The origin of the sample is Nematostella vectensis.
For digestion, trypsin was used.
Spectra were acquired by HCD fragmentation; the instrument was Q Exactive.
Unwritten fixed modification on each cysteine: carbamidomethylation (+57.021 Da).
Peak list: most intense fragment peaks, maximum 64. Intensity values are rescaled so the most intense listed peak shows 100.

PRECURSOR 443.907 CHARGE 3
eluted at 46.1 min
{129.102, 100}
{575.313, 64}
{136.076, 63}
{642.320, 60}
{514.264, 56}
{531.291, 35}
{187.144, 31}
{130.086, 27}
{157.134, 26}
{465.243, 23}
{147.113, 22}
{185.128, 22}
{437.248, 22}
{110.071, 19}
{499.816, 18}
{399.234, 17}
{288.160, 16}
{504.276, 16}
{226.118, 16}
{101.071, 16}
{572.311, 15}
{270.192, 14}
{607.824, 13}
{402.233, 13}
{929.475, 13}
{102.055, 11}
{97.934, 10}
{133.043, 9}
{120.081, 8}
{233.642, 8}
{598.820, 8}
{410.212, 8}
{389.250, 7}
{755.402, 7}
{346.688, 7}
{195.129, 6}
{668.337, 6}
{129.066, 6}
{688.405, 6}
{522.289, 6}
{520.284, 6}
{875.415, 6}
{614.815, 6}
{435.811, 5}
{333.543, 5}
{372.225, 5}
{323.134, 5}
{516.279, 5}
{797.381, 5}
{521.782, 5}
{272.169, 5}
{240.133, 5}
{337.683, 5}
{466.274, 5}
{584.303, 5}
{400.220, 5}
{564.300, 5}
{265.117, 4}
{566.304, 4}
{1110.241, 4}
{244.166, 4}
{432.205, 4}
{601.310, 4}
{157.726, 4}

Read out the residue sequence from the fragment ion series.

The precursor, m/z 443.907 with charge state 3+, has neutral mass 1328.699 Da.

y series, read from the C-terminus, starting from water plus a proton (19.018):
y1 147.113: +128.095 = K
y3 389.250: +242.137 = a gap, perhaps E + L/I, or K + N
y4 504.276: +115.026 = D
y5 575.313: +71.037 = A
From: last y ion; to: whole peptide (MH+); difference: 754.39 = residues not identified by this step

Stepping through the b ions from the N-terminus, beginning from a proton (1.007):
b2 270.192: +269.185 = a gap, perhaps L/I + R
b3 399.234: +129.042 = E
b4 514.264: +115.030 = D
b5 642.320: +128.056 = Q
b6 755.402: +113.082 = L/I

Result: <269.185>EDQLAD<242.137>K, incomplete where a mass is shown. I and L are not distinguished.

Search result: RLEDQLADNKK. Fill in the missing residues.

- RL: calculated 269.185, observed 269.185
- NK: calculated 242.138, observed 242.137
The whole peptide comes to 1328.705 Da, against 1328.699 measured.

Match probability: 0.99
Peak annotations:
* 101.071 = immonium Q
* 102.055 = immonium E
* 129.102 = y1-H2O
* 130.086 = y1-NH3
* 147.113 = y1
* 195.129 = y3++
* 270.192 = b2
* 288.160 = y5++
* 372.225 = y3-NH3
* 389.250 = y3
* 399.234 = b3
* 400.220 = y7-NH3++
* 504.276 = y4
* 514.264 = b4
* 575.313 = y5
* 642.320 = b5
* 755.402 = b6